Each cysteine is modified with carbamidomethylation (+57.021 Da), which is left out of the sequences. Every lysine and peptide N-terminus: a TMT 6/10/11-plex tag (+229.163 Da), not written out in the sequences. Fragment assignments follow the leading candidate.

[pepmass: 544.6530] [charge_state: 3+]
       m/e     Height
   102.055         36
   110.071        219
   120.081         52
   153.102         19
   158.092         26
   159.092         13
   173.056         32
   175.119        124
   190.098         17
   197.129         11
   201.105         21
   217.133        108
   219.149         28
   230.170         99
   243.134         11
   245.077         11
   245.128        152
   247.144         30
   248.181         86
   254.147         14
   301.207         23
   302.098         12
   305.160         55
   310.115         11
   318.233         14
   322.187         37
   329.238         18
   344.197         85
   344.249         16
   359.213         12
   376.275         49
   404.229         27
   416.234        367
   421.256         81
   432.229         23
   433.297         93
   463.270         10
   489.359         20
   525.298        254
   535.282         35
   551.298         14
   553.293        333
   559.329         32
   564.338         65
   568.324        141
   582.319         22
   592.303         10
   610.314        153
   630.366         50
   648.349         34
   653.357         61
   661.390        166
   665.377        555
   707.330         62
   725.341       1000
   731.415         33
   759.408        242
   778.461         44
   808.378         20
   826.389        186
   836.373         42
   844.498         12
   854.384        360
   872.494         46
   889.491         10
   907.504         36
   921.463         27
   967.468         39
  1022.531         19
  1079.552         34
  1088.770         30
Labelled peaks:
376.275 y(1)
433.297 y(2)
564.338 y(3)
661.390 y(4)
329.238 b(1)
559.329 b(3)
630.366 b(4)
759.408 b(5)
872.494 b(6)
731.415 a(5)
844.498 a(6)
102.055 immonium E
230.170 intact tag
Suggested sequence: VTEAEIVPMGK, 90%
Modifications: only the fixed ones; Formula: C67[13C]8H128N14[15N]2O21S; Precursor error: +0.1 ppm; Matched intensity: 15%; Bond coverage: 9 of 10; From protein: Filamin-B (FLNB, O75369); Observed mass: 1630.937 Da; Order taken from the database: T2-E3

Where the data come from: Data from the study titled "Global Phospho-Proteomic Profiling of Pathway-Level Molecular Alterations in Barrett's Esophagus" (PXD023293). Origin (species): Homo sapiens. Sample details: material: esophageal biopsy; multiplexed: Barrett's esophagus, paired adjacent normal and non-Barrett's control biopsies. The enzyme used for digestion was trypsin. Spectrometer: Q Exactive HF-X. Processing: isotope clusters collapsed and converted to charge 1; other peaks left as measured.